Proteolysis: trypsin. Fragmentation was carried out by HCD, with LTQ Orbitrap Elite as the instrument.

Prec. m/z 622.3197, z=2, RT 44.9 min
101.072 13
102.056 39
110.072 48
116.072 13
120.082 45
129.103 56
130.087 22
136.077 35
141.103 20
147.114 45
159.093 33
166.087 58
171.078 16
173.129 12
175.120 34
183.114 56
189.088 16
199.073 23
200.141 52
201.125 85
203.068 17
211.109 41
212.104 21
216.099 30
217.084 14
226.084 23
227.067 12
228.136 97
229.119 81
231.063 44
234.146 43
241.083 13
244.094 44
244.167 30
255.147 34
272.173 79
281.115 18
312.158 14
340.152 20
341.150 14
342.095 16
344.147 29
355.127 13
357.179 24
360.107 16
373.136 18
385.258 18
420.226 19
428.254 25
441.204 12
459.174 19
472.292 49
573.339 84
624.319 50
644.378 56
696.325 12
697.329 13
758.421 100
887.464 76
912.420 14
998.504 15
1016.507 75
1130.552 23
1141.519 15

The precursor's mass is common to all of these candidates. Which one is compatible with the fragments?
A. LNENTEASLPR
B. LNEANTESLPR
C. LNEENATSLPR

C = LNEENATSLPR.

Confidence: 0.99
Annotated peaks: y1 175.120; y2 272.173; y3 385.258; y4 472.292; y5 573.339; y6 644.378; y7 758.421; y8 887.464; y9 1016.507; y10 1130.552; b2 228.136; b3 357.179; y2-NH3 255.147; y9-H2O 998.504; b2-NH3 211.109; b3-NH3 340.152; a2 200.141; internal NEE-H2O 355.127; internal NEE 373.136; immonium E 102.056